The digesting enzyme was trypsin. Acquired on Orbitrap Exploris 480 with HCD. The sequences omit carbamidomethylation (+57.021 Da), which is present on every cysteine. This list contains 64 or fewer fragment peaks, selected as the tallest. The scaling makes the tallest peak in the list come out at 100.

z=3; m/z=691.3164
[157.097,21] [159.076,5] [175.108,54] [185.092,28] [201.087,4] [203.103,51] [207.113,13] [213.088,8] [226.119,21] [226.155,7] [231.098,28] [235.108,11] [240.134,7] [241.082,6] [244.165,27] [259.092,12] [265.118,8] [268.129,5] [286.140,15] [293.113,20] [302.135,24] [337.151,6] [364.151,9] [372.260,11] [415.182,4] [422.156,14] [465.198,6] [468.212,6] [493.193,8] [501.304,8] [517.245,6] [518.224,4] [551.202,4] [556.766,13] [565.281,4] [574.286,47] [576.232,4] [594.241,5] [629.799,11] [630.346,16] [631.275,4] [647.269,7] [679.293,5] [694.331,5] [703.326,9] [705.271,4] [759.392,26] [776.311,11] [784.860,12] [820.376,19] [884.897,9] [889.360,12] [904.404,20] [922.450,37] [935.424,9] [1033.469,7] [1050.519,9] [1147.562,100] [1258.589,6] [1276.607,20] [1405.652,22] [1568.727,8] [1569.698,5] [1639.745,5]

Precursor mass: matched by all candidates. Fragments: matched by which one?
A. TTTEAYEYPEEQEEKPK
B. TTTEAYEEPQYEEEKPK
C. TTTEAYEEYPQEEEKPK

B; TTTEAYEEPQYEEEKPK.

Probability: 0.99
What each peak is: 244.165 y2; 372.260 y3; 501.304 y4; 630.346 y5; 759.392 y6; 922.450 y7; 1050.519 y8; 1147.562 y9; 574.286 y9++; 1276.607 y10; 1405.652 y11; 703.326 y11++; 1568.727 y12; 784.860 y12++; 1639.745 y13; 820.376 y13++; 884.897 y14++; 935.424 y15++; 203.103 b2; 226.155 y2-H2O; 517.245 y8-NH3++; 565.281 y9-H2O++; 1258.589 y10-H2O; 629.799 y10-H2O++; 694.331 y11-H2O++; 185.092 b2-H2O; 286.140 b3-H2O; 415.182 b4-H2O; 175.108 a2; 201.087 int EA; 207.113 int AY-CO; 213.088 int TE-H2O; 226.119 int PQ; 231.098 int TE; 235.108 int AY; 241.082 int EE-H2O; 259.092 int EE; 265.118 int YE-CO; 293.113 int YE; 302.135 int TEA; 364.151 int EAY; 422.156 int YEE; 465.198 int TEAY; 493.193 int EAYE; 518.224 int EPQY; 551.202 int YEEE; 647.269 int PQYEE; 776.311 int PQYEEE